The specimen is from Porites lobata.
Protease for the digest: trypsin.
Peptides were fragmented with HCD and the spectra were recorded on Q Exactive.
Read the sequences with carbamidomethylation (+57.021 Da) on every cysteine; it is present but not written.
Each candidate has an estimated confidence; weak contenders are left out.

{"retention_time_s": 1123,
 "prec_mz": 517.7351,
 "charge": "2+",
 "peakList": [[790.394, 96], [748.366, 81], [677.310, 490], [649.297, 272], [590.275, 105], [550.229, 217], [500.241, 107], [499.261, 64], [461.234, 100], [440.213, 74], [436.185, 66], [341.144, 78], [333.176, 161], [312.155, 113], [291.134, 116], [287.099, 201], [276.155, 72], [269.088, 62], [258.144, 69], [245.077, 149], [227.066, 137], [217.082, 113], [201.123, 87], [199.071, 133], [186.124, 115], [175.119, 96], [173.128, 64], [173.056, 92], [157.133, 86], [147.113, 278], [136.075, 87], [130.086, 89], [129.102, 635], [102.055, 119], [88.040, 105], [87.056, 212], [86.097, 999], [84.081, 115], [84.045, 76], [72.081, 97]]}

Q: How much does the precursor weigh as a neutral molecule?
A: 1033.456 Da, where the mass equals 2 times (m/z − 1.00728).

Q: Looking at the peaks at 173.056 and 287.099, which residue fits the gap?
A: gap=114.043; residue=asparagine (N); residue mass=114.043

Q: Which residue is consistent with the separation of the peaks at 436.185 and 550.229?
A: Taking the difference yields 114.044, in agreement with asparagine (N), residue mass 114.043.

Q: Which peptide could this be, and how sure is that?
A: DGNVVNCEK
Chance of being right: 0.99

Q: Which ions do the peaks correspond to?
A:
- 147.11: y1+
- 276.16: y2+
- 436.19: y3+
- 550.23: y4+
- 649.30: y5+
- 748.37: y6+
- 173.06: b2+
- 287.10: b3+
- 129.10: y1-H2O+
- 130.09: y1-NH3+
- 258.14: y2-H2O+
- 269.09: b3-H2O+
- 88.04: a1+
- 72.08: imm. V
- 84.05: imm. E-H2O
- 84.08: imm. K-NH3
- 87.06: imm. N
- 102.06: imm. E

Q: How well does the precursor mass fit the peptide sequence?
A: Taking 517.7322 as the calculated m/z, the error equals +5.6 ppm.

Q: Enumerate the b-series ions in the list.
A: b2 and b3.

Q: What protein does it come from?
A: Uncharacterized protein (PLOB_00041421, A0ABN8PDY9), residues 440 to 448.

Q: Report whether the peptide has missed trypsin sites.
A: No missed cleavages.